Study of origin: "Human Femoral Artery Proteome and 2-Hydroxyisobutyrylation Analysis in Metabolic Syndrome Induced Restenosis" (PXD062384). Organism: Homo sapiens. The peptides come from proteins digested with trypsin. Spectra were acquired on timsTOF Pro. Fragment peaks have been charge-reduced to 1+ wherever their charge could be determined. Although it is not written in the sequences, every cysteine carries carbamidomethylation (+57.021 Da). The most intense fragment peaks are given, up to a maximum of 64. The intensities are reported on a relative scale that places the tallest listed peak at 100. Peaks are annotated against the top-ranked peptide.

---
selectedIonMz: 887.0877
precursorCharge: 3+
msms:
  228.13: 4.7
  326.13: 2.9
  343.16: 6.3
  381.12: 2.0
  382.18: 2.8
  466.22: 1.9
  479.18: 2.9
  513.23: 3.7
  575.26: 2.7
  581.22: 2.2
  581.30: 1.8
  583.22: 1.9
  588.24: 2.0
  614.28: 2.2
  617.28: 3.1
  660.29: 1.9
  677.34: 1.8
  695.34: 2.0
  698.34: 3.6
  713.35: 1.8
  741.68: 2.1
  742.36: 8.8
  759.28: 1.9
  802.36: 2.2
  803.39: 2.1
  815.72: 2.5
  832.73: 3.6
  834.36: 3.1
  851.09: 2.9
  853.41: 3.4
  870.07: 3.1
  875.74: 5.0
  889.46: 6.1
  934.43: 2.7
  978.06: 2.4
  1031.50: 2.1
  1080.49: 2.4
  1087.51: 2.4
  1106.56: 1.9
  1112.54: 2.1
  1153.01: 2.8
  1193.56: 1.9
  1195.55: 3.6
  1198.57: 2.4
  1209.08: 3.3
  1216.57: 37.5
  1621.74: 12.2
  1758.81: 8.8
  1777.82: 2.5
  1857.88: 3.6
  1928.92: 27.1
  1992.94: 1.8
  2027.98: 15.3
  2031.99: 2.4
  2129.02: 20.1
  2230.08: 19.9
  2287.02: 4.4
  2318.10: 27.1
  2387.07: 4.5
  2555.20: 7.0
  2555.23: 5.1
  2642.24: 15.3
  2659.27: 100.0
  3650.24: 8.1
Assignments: 228.13: b2, 343.16: b3, 513.23: b5-H2O, 614.28: b6-H2O, 713.35: b7-H2O, 742.36: y6, 802.36: y13-H2O²⁺, 853.41: y7-NH3, 1106.56: y19-H2O²⁺, 1193.56: y9, 1216.57: y21²⁺, 1621.74: y13, 1758.81: y14, 1857.88: y15, 1928.92: y16, 2027.98: y17, 2129.02: y18, 2230.08: y19, 2659.27: precursor
Assignment: NLDSTTVAVHGEEIYCKSCYGKK
Est. probability: 99%
Theoretical neutral mass: 2658.2418 Da
Mass error: -0.2 ppm
Intensity explained: 62%
Bonds covered: 11 of 22
Protein: Cysteine and glycine-rich protein 1 (CSRP1, P21291)
Protein positions: 43-65
Neutral mass: 2658.241 Da
Order not fixed by the main ion series: N1-L2, G11-I14, Y15-K17, S18-K23